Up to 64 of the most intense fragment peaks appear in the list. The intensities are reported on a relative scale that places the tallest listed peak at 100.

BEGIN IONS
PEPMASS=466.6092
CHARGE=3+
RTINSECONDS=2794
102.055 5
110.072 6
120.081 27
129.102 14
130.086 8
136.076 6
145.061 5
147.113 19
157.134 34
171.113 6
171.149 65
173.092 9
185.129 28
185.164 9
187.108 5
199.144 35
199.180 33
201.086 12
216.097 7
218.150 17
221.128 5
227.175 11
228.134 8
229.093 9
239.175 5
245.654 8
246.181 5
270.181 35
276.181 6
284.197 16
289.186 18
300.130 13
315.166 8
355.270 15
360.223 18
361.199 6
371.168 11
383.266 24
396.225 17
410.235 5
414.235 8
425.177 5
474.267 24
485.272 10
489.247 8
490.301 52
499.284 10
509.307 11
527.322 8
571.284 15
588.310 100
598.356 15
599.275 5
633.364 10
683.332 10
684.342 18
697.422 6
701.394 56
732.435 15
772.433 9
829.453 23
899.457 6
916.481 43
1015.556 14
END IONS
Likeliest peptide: VVAIVSGALNNAAAK
ID confidence: 0.99
PTMs: none
Monoisotopic mass: 1396.8038 Da
Precursor error: +1.4 ppm
Intensity explained: 67%
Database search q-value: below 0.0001
From protein: serine--tRNA ligase (SMACR_07013, A0A8S8ZA81)
Organism: Sordaria macrospora
Neutral mass: 1396.806 Da
Labelled peaks:
  129.102 y(1)-H2O
  130.086 y(1)-NH3
  145.061 internal SG
  147.113 y(1)
  157.134 internal AI-CO
  171.113 internal VA
  171.149 a(2)
  185.129 internal AI
  187.108 internal VS
  199.144 b(2)
  216.097 internal SGA
  218.150 y(2)
  228.134 internal LN
  229.093 internal NN
  270.181 b(3)
  284.197 internal VAI
  289.186 y(3)
  300.130 internal NNA
  315.166 internal VSGA
  355.270 a(4)
  360.223 y(4)
  371.168 internal NNAA
  383.266 b(4)
  474.267 y(5)
  571.284 y(6)-NH3
  588.310 y(6)
  697.422 b(8)
  701.394 y(7)
  772.433 y(8)
  829.453 y(9)
  899.457 y(10)-NH3
  916.481 y(10)
  1015.556 y(11)

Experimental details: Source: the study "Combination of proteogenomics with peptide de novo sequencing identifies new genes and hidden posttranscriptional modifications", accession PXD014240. Sampled organism(s): Sordaria macrospora. Sample details: strain: R19027 (wild type); genotype: wild type; genome: PRJNA391581; material: mycelium; time: 7 days; medium: BMM liquid medium; method: trypsin digestion, pH 8. The proteins underwent trypsin digestion.